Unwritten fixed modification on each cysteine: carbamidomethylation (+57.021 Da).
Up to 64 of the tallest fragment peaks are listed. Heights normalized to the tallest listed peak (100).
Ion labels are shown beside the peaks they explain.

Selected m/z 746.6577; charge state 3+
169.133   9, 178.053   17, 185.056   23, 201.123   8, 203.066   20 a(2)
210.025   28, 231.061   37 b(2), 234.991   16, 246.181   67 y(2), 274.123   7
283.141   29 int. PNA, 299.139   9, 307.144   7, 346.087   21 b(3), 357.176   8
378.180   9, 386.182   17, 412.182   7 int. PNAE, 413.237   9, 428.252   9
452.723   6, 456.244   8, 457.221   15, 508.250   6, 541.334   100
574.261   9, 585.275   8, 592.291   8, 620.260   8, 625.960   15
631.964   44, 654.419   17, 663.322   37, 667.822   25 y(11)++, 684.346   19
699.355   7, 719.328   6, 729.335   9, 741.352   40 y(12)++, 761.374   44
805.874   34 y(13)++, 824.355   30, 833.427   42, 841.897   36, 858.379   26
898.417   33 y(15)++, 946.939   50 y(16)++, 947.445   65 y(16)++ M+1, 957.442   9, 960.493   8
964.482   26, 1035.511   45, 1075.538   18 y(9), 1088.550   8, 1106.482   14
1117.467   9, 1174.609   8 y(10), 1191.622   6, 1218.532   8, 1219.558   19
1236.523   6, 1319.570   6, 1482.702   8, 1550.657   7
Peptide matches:
1) DDDPNAEFCVDDTLRNDVK (almost certain, 99%)
Monoisotopic mass: 2236.9543 Da; Mass error: -1.3 ppm; Intensity explained: 35%; Protein: NIM-2 protein (CELE_F54D5.3, Q20769); Location: 98-116; Organism: Caenorhabditis elegans; Measured neutral mass: 2236.951 Da

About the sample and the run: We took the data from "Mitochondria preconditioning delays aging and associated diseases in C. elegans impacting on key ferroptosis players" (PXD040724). The sample was taken from Caenorhabditis elegans. Conditions of this sample: material: whole worms; extract: tryptic digest of worm lysate. The protease used was trypsin. Data were collected on Q Exactive.